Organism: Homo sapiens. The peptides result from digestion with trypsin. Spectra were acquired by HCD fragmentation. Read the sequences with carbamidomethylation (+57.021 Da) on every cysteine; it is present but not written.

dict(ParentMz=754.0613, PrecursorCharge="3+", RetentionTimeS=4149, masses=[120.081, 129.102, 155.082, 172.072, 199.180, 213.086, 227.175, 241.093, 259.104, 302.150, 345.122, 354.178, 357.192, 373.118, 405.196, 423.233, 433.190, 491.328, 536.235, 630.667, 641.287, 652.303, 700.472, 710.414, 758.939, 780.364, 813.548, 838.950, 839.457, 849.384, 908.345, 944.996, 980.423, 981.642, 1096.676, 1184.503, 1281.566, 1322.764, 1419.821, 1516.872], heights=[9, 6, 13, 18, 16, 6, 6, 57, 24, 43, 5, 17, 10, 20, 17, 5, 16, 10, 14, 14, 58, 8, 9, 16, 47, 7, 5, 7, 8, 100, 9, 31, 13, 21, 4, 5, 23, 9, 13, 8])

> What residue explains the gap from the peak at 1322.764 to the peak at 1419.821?
Peak-to-peak difference 97.057; matches proline (P), residue mass 97.053.

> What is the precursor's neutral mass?
2259.162 Da, the result of (m/z minus 1.00728) times 3.

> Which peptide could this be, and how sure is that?
NGSLPDCPPPEDPAIAQLLKK
Certainty: almost certain
Lower-ranked matches: none

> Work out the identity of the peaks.
y6 700.472, y7 813.548, y9 981.642, y9^2 491.328, y10 1096.676, y12 1322.764, y13 1419.821, y13^2 710.414, y14 1516.872, y14^2 758.939, y15^2 838.950, y17^2 944.996, b2 172.072, b3 259.104, y1-H2O 129.102, b3-H2O 241.093, b4-H2O 354.178, internal LL-CO 199.180, internal PD 213.086, internal LL 227.175, internal PDC 373.118, internal PPPED 536.235, y15^2 isotope 839.457

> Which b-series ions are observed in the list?
b2 and b3.

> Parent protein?
Phosphoinositide 3-kinase regulatory subunit 4 (PIK3R4, Q99570), residues 753 to 773.

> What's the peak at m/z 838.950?
That peak, m/z 838.950, is y15^2: the last 15 residues (CPPPEDPAIAQLLKK), charge 2+.

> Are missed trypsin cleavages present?
1, on the C-terminal side of K20.